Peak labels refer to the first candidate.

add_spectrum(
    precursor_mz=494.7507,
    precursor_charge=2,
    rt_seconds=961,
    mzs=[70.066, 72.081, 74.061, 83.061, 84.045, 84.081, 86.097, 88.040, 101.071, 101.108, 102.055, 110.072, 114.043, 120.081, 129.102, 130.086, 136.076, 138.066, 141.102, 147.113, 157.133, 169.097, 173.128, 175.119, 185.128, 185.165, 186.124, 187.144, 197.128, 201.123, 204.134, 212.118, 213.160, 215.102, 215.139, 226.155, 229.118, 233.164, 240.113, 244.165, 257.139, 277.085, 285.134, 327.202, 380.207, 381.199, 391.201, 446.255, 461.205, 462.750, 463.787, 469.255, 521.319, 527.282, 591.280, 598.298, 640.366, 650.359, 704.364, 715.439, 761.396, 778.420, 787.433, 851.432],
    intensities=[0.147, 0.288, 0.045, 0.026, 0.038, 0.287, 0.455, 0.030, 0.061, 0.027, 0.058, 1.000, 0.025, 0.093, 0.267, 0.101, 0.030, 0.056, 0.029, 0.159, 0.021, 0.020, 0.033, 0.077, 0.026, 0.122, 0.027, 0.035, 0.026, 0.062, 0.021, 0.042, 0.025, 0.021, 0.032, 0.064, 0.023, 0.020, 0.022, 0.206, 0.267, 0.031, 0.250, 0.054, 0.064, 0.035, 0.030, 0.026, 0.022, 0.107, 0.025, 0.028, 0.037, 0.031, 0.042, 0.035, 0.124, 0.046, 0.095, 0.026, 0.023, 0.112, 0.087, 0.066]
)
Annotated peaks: Imm-P 70.066, Imm-K-17 84.081, Imm-L/I 86.097, Imm-K 101.108, Imm-H 110.072, Imm-F 120.081, y1-18 129.102, y1-17 130.086, y1 147.113, int. LA-28 157.133, int. LA 185.128, y2-18 226.155, y2 244.165, a2 257.139, int. Q(+0.98)M(+15.99) 277.085, b2 285.134, y3-64 327.202, b3-18 380.207, y3 391.201, int. LAQ(+0.98)M(+15.99) 461.205, prec-64^2+ 462.750, b4 469.255, y5-64 527.282, y5 591.280, b5 598.298, y6-64 640.366, y6 704.364, y7-64 787.433, y7 851.432
Proposed peptide: HFLAQ(+0.98)M(+15.99)PK
Probability correct: 99%
Calculated monoisotopic mass: 987.4848 Da
Error: +2.1 ppm
Matched intensity: 72%
Bond coverage: 7 of 7
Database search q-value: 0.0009
From protein: Pyruvate:ferredoxin oxidoreductase (ydbK, F4LQW3)
Location: 312-319
Observed mass: 987.487 Da
Stretches of unproven order: none

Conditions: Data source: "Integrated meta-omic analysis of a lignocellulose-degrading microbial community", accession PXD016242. Sample conditions: organism: SEM1b microbial consortium (Ruminiclostridium thermocellum, Coprothermobacter proteolyticus, Methanothermobacter thermautotrophicus and others); material: cells from culture; medium: spruce cellulose medium; time: 23 h. Peptides were produced with trypsin as the protease. Instrument = Q Exactive; fragmentation = HCD.